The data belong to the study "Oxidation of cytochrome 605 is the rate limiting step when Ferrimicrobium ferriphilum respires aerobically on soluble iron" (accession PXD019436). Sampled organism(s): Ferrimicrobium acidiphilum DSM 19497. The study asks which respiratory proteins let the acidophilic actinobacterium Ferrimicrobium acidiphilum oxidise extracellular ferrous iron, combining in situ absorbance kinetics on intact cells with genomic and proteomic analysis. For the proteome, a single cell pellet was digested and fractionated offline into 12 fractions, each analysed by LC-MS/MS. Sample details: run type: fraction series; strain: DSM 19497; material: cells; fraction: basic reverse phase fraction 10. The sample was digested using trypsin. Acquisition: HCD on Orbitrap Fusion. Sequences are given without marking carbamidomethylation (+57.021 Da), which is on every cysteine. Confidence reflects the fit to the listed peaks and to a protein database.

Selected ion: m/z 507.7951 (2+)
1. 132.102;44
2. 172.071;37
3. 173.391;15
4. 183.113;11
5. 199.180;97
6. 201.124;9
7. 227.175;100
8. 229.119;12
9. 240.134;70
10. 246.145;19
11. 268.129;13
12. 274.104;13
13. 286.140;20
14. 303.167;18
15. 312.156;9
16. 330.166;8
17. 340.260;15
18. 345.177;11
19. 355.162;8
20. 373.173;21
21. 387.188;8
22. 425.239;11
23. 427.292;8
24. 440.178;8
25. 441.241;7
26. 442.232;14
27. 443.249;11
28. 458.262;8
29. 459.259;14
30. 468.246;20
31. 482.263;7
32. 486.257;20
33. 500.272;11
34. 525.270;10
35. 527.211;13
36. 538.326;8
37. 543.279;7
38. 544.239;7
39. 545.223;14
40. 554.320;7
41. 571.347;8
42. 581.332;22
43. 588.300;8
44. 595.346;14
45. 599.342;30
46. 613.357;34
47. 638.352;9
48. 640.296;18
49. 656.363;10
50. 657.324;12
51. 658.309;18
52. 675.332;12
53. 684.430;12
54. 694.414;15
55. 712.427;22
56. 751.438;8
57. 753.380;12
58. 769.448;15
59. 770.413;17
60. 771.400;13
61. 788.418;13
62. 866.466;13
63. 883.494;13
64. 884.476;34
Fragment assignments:
| m/z | ion |
|---|---|
| 132.102 | y1 +L |
| 246.145 | y2 +N |
| 303.167 | y3 +G |
| 459.259 | y5 +GV |
| 588.300 | y6 +E |
| 675.332 | y7 +S |
| 788.418 | y8 +I |
| 227.175 | b2 +LL |
| 340.260 | b3 +I |
| 427.292 | b4 +S |
| 613.357 | b6 +EG |
| 712.427 | b7 +V |
| 769.448 | b8 +G |
| 883.494 | b9 +N |
| 229.119 | y2-NH3 |
| 286.140 | y3-NH3 |
| 442.232 | y5-NH3 |
| 657.324 | y7-H2O |
| 658.309 | y7-NH3 |
| 770.413 | y8-H2O |
| 884.476 | y9-NH3 |
| 538.326 | b5-H2O |
| 595.346 | b6-H2O |
| 694.414 | b7-H2O |
| 751.438 | b8-H2O |
| 866.466 | b9-NH3 |
| 199.180 | a2 |
| 684.430 | a7 |
| 172.071 | GN internal |
| 183.113 | IS-H2O internal |
| 201.124 | IS internal |
| 274.104 | SEG internal |
| 312.156 | ISE-H2O internal |
| 330.166 | ISE internal |
| 373.173 | SEGV internal |
| 387.188 | ISEG internal |
| 443.249 | LISE internal |
Matches:
1) LLISEGVGNL [very high, 99%]
Elemental formula: C45H79N11O15
Explained intensity: 66%
Backbone bonds with an ion: 8 of 9
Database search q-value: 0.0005
Observed mass: 1013.576 Da
Order not shown by the fragments: none